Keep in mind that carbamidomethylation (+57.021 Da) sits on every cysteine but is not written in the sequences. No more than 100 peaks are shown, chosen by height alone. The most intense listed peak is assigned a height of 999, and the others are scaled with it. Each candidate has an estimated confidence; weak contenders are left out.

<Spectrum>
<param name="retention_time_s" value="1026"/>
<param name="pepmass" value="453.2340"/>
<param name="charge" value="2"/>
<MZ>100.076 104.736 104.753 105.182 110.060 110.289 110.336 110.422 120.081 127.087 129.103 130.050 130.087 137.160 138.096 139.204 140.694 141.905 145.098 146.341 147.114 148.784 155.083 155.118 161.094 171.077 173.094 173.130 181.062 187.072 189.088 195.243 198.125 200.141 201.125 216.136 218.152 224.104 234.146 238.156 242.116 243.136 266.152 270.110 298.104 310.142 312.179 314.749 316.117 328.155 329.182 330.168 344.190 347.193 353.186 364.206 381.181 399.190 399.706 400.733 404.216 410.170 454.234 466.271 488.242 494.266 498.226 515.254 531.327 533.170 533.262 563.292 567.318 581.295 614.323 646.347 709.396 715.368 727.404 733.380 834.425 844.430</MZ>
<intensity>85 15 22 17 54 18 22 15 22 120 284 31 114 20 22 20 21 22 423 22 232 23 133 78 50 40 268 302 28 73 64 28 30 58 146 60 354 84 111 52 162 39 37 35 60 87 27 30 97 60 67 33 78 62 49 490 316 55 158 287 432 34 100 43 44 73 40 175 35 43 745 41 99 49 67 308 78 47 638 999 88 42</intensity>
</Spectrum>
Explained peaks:
y_1	147.11
y_2	218.15
y_3	347.19
y_4	404.22
y_5	533.26
y_6	646.35
y_7	733.38
y_8	834.43
b_2	173.09
y_1-H2O	129.10
y_1-NH3	130.09
y_2-H2O	200.14
y_2-NH3	201.13
y_3-H2O	329.18
y_3-NH3	330.17
y_5-H2O	515.25
y_7-H2O	715.37
b_2-H2O	155.08
b_3-H2O	242.12
a_2	145.10
int(TS-CO)	161.09
int(TS-H2O)	171.08
int(EG)	187.07
int(TS)	189.09
int(IE)	243.14
int(EGE-H2O)	298.10
int(EGE)	316.12
ID: ATSIEGEAK
Confidence: 99%
Lower-ranked matches: none in contention
Modifications: none
Theoretical neutral mass: 904.4502 Da
Mass error: +3.6 ppm

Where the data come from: Protease: trypsin. Instrument = Orbitrap Fusion Lumos; fragmentation = HCD.